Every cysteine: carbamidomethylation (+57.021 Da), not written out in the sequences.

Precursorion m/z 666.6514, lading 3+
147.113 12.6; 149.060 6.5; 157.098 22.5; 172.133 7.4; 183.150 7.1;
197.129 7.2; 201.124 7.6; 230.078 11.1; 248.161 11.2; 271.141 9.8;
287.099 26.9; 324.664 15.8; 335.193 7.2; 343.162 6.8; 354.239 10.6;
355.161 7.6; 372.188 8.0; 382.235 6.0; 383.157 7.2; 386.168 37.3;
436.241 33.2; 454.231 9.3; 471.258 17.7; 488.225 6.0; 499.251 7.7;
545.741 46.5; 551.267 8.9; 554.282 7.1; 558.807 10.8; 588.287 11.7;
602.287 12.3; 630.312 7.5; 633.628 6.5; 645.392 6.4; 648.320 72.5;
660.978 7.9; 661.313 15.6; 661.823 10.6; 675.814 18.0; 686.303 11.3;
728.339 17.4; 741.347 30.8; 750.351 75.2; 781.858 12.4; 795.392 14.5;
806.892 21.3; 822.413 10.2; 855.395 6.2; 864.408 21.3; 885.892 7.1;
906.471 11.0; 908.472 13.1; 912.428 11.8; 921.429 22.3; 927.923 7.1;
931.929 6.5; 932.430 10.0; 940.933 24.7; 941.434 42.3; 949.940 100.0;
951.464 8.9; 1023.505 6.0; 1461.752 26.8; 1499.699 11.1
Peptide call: VGNDIPVLEDLFPDTSTK with a calcium ion in place of two protons (+37.947 Da) (unlocalised)
Match probability: 90%
Source protein: 5'-3' exoribonuclease 1 (XRN1, P22147)
Measured neutral mass: 1996.932 Da
Assigned peaks: y1 (147.113) | b2 (157.098) | internal-PV (197.129) | internal-ND (230.078) | y2 (248.161) | b3 (271.141) | internal-GND (287.099) | y6++ (324.664) | y3 (335.193) | internal-NDI (343.162) | b4 (386.168) | y4 (436.241) | a5 (471.258) | b5 (499.251) | y5 (551.267) | y6-H2O (630.312) | y17+++ (633.628) | y6 (648.320) | prec-NH3+++ (660.978) | prec-NH3+++ iso1 (661.313) | y13-H2O++ (741.347) | y13++ (750.351) | y7 (795.392) | y14++ (806.892) | y15-H2O++ (855.395) | y15++ (864.408) | y8 (908.472) | y16-H2O++ (912.428) | y16++ (921.429) | y17-H2O++ (940.933) | y17-NH3++ (941.434) | y17++ (949.940) | y9 (1023.505) | y13 (1499.699)

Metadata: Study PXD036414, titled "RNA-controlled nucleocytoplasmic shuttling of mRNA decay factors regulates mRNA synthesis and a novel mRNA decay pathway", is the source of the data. The sample derives from Saccharomyces cerevisiae. Conditions of this sample: treatment: anti-FLAG pull-down (bait Xrn1-FLAG); extract: SDS-PAGE in-gel tryptic digest. The protease here was trypsin. Which instrument and fragmentation? Q Exactive and HCD.